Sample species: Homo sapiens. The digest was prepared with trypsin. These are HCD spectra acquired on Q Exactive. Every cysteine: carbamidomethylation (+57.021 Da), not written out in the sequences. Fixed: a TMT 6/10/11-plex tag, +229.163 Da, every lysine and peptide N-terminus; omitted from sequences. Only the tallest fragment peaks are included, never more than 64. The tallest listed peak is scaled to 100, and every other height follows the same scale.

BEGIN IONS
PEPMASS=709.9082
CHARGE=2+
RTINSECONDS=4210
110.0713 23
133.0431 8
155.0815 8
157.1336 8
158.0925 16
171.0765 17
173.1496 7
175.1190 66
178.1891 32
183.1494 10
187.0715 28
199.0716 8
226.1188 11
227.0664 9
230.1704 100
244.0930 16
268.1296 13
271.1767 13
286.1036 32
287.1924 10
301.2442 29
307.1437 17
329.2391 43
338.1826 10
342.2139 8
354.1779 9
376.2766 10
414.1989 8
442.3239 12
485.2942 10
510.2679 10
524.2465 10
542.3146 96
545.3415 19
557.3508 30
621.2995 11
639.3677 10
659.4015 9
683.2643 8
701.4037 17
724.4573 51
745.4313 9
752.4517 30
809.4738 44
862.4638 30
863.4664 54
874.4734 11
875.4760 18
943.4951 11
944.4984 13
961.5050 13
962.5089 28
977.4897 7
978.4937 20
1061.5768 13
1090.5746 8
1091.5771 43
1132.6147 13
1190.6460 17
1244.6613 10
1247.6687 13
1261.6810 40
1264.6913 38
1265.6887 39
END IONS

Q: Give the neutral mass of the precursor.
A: The calculation (m/z − 1.00728) × 2 returns 1417.802 Da.

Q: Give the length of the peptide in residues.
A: 11 residues in total.

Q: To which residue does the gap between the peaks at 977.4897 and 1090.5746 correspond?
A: Between the peaks lies a gap of 113.0849, matching leucine or isoleucine (L/I), for which the residue mass is 113.0841.

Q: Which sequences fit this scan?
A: VLDTSESVALR
Reliability: very strong, 99%

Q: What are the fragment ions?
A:
- tag ion, 230.1704
- y1, 175.1190
- b1, 329.2391
- b3, 557.3508
- y8, 862.4638
- a1, 301.2442
- y5, 545.3415
- y1-NH3, 158.0925
- b7, 961.5050
- y2-NH3, 271.1767
- b2, 442.3239
- b7-H2O, 943.4951
- b6, 874.4734
- b5, 745.4313
- y10, 1090.5746
- y3-NH3, 342.2139
- y9, 977.4897

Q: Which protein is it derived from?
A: Collagen alpha-1(VI) chain (COL6A1, P12109), residues 41 to 51.

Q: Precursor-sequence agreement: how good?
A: The calculated m/z is 709.9063, so the error is +2.7 ppm.